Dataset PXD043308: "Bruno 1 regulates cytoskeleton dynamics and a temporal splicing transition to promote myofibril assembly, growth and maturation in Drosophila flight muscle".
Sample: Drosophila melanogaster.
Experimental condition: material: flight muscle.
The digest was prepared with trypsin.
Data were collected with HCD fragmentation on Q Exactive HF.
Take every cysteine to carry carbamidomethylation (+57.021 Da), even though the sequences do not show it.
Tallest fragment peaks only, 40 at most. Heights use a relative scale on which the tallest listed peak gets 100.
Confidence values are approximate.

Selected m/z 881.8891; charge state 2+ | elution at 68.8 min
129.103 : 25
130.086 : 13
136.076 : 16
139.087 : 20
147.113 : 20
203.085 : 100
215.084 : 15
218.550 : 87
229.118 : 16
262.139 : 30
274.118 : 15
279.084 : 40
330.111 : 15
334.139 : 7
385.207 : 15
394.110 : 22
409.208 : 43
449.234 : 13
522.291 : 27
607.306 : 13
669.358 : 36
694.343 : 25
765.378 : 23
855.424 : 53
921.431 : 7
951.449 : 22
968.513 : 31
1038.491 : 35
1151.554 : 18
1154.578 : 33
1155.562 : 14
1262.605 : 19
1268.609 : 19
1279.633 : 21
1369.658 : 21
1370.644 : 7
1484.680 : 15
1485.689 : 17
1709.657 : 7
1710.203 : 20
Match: M[Oxidation]MDTNGELGEFLFDK (0.50); else MM[Oxidation]DTNGELGEFLFDK (0.45)
Too few site-determining ions to place the modification firmly.
Measured neutral mass: 1761.764 Da
Fragment annotation for the leading candidate: 129.10 = y1-H2O, 130.09 = y1-NH3, 147.11 = y1, 215.08 = b2-CH4SO, 262.14 = y2, 279.08 = b2, 330.11 = b3-CH4SO, 334.14 = int GEF, 394.11 = b3, 409.21 = y3, 522.29 = y4, 669.36 = y5, 855.42 = y7, 968.51 = y8, 1154.58 = y10, 1268.61 = y11, 1369.66 = y12, 1484.68 = y13, 1485.69 = y13 M+1
Another precursor seems to contribute: LDVGVQLSWASGTSNTK (2+), giving 229.12 = b2, 385.21 = b4, 449.23 = y4, 607.31 = y6, 765.38 = y8, 951.45 = y9, 1279.63 = y12